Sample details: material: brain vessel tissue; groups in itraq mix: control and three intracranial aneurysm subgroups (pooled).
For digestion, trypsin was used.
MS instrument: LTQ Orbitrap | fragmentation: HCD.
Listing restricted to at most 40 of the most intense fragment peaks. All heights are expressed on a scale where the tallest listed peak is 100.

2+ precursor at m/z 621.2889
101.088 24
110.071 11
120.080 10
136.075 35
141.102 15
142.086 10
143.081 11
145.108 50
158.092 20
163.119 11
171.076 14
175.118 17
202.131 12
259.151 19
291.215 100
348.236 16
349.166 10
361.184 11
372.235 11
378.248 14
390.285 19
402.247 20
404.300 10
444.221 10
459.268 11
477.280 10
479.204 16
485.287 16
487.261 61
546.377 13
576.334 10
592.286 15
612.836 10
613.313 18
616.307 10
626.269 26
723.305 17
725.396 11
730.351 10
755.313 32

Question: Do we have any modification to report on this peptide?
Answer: Yes, the peptide has an iTRAQ 4-plex tag on the N-terminus and propionamide on C7.

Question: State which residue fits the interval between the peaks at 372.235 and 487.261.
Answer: The observed gap, 115.026, agrees with the residue mass of aspartate (D), 115.027.

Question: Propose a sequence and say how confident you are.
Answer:
1. [+144.1021]-NLDENYC[+71.0371]R (prob. 90%)

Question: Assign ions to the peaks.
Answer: 136.075 [Y immonium]; 145.108 [tag ion]; 158.092 [y1-NH3]; 175.118 [y1]; 259.151 [b1]; 349.166 [y2]; 372.235 [b2]; 459.268 [a3]; 487.261 [b3]; 616.307 [b4]; 626.269 [y4]; 730.351 [b5]; 755.313 [y5]